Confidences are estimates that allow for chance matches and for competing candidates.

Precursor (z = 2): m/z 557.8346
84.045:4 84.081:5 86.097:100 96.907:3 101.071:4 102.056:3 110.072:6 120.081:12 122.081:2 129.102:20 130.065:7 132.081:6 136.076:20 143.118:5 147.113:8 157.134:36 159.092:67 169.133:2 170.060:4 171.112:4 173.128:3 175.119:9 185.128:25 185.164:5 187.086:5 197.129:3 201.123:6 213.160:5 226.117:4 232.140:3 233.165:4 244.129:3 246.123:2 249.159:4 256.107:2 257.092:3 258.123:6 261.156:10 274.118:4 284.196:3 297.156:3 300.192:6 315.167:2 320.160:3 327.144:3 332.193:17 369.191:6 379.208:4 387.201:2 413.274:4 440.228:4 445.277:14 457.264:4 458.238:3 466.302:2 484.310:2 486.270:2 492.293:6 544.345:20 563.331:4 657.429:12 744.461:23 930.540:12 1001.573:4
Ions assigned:
84.081  K-NH3 immonium
86.097  L/I immonium
129.102  y1-H2O
147.113  y1
157.134  a2
159.092  W immonium
173.128  internal-SI-CO
185.128  b2
185.164  internal-IV-CO
201.123  internal-SI
213.160  internal-IV
244.129  y2-NH3
246.123  internal-WS-CO
256.107  internal-WS-H2O
258.123  internal-AW
261.156  y2
274.118  internal-WS
284.196  internal-VIA
300.192  internal-SIV
315.167  y3-NH3
332.193  y3
369.191  internal-WSI-H2O
387.201  internal-WSI
413.274  internal-SIVI
440.228  b4-H2O
445.277  y4
457.264  y8-NH3 2+
458.238  b4
486.270  internal-WSIV
544.345  y5
657.429  y6
744.461  y7
930.540  y8
1001.573  y9
First choice: IAWSIVIANK (confident, 99%)
Formula: C53H87N13O13
Order not fixed by the main ion series: none

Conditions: Derived from Phormidium sp. OSCR. Sample details: material: cell pellet; treatment: 13C-bicarbonate (2% 13C); setting: stirred photobioreactor, 16:8 h light:dark. The digest was prepared with trypsin. Mass spectrometer: Q Exactive. Fragmentation method: HCD.